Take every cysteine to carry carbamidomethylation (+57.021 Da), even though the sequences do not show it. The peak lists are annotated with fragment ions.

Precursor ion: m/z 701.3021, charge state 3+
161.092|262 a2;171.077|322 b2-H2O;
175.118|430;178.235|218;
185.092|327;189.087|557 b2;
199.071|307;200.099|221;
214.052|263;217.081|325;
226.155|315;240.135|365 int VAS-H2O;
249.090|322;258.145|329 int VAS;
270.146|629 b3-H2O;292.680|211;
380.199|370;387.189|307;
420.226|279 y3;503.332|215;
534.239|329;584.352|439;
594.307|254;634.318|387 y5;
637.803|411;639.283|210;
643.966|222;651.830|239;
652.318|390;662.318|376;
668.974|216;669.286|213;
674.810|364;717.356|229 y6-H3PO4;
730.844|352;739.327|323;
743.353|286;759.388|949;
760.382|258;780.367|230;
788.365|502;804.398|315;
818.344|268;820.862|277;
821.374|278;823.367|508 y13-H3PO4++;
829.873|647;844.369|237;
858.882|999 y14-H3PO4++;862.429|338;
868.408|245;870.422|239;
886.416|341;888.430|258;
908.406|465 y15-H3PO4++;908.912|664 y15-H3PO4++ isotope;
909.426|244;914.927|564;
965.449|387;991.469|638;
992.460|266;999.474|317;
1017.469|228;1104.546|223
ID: STVASCMHRQET[+79.9663]VDCLK
Confidence: tentative
Next best: STVAS[+79.9663]CMHRQETVDCLK (tentative)
The fragments leave the site open.
Observed mass: 2100.884 Da

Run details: Taxonomy: Mus musculus. Sample details: strain: C57; material: sensorimotor cortex homogenate; treatment: monomeric alpha-synuclein (control); time: 3 months post-injection; extract: phosphopeptide enrichment (PolyMAC). Digest: trypsin. Instrument used: Orbitrap Fusion Lumos. Fragmentation used: HCD.